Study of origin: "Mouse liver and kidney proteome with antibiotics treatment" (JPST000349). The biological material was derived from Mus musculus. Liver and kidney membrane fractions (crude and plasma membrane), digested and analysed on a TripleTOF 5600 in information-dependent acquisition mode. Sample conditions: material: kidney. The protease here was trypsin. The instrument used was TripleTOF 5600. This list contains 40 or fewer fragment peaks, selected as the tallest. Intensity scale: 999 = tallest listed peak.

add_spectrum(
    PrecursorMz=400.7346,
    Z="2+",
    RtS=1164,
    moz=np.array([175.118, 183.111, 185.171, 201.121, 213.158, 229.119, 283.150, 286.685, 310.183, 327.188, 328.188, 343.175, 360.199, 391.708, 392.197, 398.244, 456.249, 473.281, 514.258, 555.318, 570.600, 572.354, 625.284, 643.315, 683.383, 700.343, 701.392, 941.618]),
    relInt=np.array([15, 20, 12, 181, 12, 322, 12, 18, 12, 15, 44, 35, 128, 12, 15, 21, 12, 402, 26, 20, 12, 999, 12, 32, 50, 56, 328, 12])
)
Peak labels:
y1 +R 175.118
y3 +NA 360.199
y4 +I 473.281
y5 +V 572.354
y6 +E 701.392
b2 +VE 229.119
b3 +V 328.188
b5 +IN 555.318
y3-NH3 343.175
y4-NH3 456.249
y6-H2O 683.383
a2 201.121
internal VI 213.158
First choice: VEVINAR
Confidence: 99%
Also possible: -
Modifications: none; Elemental formula: C34H61N11O11; Precursor error: -0.7 ppm; Source protein: Glutathione hydrolase 1 proenzyme (Ggt1, Q60928); Position in protein: 100-106